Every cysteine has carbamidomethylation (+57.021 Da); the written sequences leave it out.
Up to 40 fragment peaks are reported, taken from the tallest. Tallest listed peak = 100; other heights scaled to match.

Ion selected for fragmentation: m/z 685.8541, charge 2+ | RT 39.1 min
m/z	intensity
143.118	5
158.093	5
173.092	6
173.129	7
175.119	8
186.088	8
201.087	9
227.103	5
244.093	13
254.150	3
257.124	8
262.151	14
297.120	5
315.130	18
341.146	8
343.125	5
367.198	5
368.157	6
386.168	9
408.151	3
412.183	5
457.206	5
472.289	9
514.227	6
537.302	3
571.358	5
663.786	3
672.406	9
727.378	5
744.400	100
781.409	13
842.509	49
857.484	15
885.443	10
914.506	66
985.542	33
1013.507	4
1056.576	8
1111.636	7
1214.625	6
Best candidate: AENAAGIGPASGISR (confidence 99%)
Modifications: none | Chemical formula: C56H95N19O21 | Calculated monoisotopic mass: 1369.6950 Da | Precursor mass error: -1.0 ppm | Share of listed intensity explained: 68% | Bond coverage: 8 of 14 | Taxon: Mus musculus | Measured neutral mass: 1369.694 Da | Termini: one end was not made by the enzyme | Order taken from the database: A1-E2, G8-I13
What each peak is: y1-NH3 158.093, a2 173.092, y1 175.119, int. NA 186.088, b2 201.087, int. EN 244.093, int. NAA 257.124, y2 262.151, b3-H2O 297.120, b3 315.130, b4-H2O 368.157, b4 386.168, b5 457.206, b6 514.227, y8-NH3 727.378, y8 744.400, y9 857.484, y10 914.506, y11 985.542, y12 1056.576

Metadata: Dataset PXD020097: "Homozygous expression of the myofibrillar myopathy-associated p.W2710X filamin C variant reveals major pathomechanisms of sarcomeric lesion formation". Sample source (organism): Mus musculus. Sample details: material: soleus muscle fiber sarcoplasm, laser-microdissected; extract: tryptic digest. For digestion, trypsin was used. Mass spectrometer used: Q Exactive.